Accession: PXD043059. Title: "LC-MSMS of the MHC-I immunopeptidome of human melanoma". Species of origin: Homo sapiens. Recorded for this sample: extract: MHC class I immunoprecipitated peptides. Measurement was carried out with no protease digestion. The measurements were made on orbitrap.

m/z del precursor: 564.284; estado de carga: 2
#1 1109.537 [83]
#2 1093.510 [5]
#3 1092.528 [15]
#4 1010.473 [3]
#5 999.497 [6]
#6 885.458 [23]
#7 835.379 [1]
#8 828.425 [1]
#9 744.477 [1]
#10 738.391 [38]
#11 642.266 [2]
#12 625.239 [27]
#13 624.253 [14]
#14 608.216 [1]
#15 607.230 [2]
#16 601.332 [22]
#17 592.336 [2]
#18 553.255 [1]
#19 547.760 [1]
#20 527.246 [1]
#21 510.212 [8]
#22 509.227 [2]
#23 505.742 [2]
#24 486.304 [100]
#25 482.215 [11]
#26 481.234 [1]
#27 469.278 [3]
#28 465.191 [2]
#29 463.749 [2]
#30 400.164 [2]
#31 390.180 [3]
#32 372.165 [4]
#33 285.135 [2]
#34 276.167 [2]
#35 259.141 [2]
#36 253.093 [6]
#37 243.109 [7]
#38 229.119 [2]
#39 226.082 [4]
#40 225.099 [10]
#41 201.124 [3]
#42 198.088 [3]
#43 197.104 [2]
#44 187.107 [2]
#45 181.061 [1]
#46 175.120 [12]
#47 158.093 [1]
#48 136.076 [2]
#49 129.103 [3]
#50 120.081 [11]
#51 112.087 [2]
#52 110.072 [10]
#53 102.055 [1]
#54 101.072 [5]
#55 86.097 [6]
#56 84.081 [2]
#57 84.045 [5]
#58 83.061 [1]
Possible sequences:
* QNFHDPLTR (99%)
Mods: none
Chemical formula: C49H74N16O15
Explained intensity: 69%
Cleavages seen: 7 of 8
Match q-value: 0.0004
Protein: Probable ribonuclease ZC3H12C (ZC3H12C, Q9C0D7)
Location: 678-686
Protein's organism: Homo sapiens
Precursor neutral mass: 1126.553 Da
Ion assignments: 175.12: y1; 276.17: y2; 486.30: y4; 601.33: y5; 738.39: y6; 885.46: y7; 999.50: y8; 243.11: b2; 390.18: b3; 642.27: b5; 158.09: y1-NH3; 259.14: y2-NH3; 469.28: y4-NH3; 225.10: b2-H2O; 226.08: b2-NH3; 372.17: b3-H2O; 509.23: b4-H2O; 510.21: b4-NH3; 624.25: b5-H2O; 625.24: b5-NH3; 835.38: b7-NH3; 101.07: a1; 253.09: int(HD); 285.14: int(FH); 400.16: int(FHD); 84.05: imm. Q-NH3; 86.10: imm. L/I; 110.07: imm. H; 112.09: imm. R-NH3; 120.08: imm. F